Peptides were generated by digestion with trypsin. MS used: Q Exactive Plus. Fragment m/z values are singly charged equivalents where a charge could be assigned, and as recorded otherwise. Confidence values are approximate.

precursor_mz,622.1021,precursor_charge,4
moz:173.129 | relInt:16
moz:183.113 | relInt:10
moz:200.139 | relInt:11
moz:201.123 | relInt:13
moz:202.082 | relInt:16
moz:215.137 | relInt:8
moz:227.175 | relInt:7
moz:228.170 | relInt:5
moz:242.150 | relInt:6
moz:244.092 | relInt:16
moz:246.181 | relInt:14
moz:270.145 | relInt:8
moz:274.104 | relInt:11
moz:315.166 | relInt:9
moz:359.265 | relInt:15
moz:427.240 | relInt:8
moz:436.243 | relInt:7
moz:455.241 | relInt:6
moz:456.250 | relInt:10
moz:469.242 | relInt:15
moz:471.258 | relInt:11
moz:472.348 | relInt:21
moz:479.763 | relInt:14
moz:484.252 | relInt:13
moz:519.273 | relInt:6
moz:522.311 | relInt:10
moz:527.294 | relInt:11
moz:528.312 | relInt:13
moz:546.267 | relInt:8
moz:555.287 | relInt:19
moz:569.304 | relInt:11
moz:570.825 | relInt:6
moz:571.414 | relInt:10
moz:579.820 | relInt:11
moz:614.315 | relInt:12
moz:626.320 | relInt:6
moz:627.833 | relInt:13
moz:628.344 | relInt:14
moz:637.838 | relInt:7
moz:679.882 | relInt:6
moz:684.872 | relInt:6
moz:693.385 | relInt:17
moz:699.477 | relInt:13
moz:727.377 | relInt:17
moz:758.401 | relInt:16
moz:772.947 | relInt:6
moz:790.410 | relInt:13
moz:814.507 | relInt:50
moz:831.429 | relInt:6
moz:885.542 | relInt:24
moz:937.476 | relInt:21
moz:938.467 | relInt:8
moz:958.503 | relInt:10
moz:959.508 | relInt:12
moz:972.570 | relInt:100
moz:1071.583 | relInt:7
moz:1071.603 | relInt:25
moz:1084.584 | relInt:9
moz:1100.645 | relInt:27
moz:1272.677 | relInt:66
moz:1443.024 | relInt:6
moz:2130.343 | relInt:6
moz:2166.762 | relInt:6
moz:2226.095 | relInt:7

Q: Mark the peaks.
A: 972.570 [y9] | 1272.677 [b12] | 814.507 [y7] | 1071.603 [b10] | 885.542 [y8] | 472.348 [y4] | 693.385 [b13²⁺] | 244.092 [int(DQ)] | 173.129 [int(LS-CO)] | 758.401 [b7] | 202.082 [int(SN)] | 359.265 [y3] | 479.763 [b9²⁺] | 246.181 [y2] | 627.833 [b12-H2O²⁺] | 201.123 [int(LS)] | 699.477 [y6] | 528.312 [b5] | 274.104 [int(GN[Deamidated]T)] | 527.294 [b10-H2O²⁺] | 579.820 [b11²⁺] | 183.113 [int(LS-H2O)] | 571.414 [y5] | 315.166 [int(ISN)] | 427.240 [b8-H2O²⁺] | 227.175 [int(LL)] | 436.243 [b8²⁺] | 684.872 [b13-NH3²⁺] | 242.150 [int(LQ)] | 228.170 [y2-H2O]

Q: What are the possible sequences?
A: KKVGN[Deamidated]TELSISNLQSADQVLLVK (0.90)

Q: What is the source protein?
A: T9SS sorting signal type C domain-containing protein (SAMN05444388_1341, A0A1M5WDX0), residues 424 to 446.